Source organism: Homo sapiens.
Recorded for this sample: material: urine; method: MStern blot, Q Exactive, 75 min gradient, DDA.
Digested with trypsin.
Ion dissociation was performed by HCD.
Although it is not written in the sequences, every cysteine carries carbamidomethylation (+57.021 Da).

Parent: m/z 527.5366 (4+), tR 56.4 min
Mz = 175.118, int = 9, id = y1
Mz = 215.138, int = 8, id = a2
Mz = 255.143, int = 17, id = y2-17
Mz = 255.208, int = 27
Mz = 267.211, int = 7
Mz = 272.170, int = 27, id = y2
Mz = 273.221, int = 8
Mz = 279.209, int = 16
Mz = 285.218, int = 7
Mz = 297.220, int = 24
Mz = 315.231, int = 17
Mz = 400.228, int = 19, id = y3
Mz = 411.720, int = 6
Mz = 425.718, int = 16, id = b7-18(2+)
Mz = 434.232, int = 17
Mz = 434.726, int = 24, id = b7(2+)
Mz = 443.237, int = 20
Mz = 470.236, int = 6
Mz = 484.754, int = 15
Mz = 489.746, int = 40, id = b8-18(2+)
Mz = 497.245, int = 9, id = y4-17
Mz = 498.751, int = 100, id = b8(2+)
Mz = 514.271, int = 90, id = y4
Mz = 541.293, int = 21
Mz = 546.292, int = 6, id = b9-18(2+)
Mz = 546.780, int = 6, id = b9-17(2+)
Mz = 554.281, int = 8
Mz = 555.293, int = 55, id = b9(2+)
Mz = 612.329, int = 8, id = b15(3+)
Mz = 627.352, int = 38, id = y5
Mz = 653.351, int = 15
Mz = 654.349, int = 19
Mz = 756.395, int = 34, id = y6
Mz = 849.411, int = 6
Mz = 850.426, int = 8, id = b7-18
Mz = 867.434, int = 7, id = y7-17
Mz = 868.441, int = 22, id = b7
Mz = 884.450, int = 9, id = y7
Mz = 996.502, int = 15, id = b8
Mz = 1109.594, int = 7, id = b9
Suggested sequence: ELHRGFQQLLQELNQPR via the M+1 peak
Posterior probability: 90%
Could also be: -
Molecular formula: C92H148N30O27
Intensity explained: 71%
Backbone bonds with an ion: 10 of 16
Protein: Plasma serine protease inhibitor (SERPINA5, P05154)
Species: Homo sapiens